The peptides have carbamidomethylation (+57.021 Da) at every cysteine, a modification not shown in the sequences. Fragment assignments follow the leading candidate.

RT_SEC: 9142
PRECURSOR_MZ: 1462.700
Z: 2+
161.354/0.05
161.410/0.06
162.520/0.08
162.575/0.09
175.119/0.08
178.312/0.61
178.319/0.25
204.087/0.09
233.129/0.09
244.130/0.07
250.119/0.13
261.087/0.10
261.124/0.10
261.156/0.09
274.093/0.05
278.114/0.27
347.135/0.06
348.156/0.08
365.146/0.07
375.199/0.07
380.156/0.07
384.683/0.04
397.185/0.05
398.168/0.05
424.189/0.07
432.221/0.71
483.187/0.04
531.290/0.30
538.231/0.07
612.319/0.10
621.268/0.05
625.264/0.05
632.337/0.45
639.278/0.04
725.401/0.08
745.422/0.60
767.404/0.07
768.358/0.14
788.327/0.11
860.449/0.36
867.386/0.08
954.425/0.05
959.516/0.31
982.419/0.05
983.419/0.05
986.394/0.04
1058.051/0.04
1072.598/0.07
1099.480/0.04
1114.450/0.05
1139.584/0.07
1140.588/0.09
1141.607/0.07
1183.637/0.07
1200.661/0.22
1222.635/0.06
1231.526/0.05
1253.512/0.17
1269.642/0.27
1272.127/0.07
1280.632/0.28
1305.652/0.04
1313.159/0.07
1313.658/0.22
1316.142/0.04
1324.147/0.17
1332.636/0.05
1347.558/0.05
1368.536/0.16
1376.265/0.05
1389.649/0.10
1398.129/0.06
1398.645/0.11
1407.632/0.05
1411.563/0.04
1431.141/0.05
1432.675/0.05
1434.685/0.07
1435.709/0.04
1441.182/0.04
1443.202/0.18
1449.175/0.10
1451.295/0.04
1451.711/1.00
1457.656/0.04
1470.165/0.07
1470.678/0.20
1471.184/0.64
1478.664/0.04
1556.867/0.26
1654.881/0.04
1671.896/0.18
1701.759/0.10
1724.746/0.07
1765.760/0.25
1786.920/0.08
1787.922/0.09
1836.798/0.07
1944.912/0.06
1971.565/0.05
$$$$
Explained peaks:
ion	m/z
y2	261.16
y3	375.20
y4	432.22
y5	531.29
y6	632.34
y7	745.42
y8	860.45
y9	959.52
y10	1072.60
y11	1200.66
y14	1556.87
y15	1671.90
y22^2+	1280.63
y23^2+	1324.15
b2	278.11
b3	365.15
b5	625.26
b6	788.33
b10	1253.51
b11	1368.54
b14	1724.75
b23^2+	1332.64
b24^2+	1389.65
y2-17	244.13
y11-17	1183.64
y15-17	1654.88
y22-17^2+	1272.13
b2-17	261.09
b3-18	347.14
b8-17	986.39
b9-17	1099.48
a2	250.12
int. PY-28	233.13
int. PY	261.12
int. YSP	348.16
int. PYY	424.19
int. PYYN	538.23
int. PYYNT	639.28
Possible peptides:
#1 NYSPYYNTIDDLKDQIVDLTVGNNK with a sodium ion in place of a proton (+21.982 Da); the site is not settled (confidence 0.90)
Source protein: Keratin, type I cytoskeletal 9 (KRT9, P35527)
Observed mass: 2923.385 Da

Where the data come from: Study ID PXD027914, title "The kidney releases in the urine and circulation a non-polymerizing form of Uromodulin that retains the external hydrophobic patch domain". Sample origin: Homo sapiens. Experimental condition: method: Orbitrap Fusion Lumos, trypsin digest, EThcD. Proteins were subjected to digestion with trypsin. Fragmented by HCD.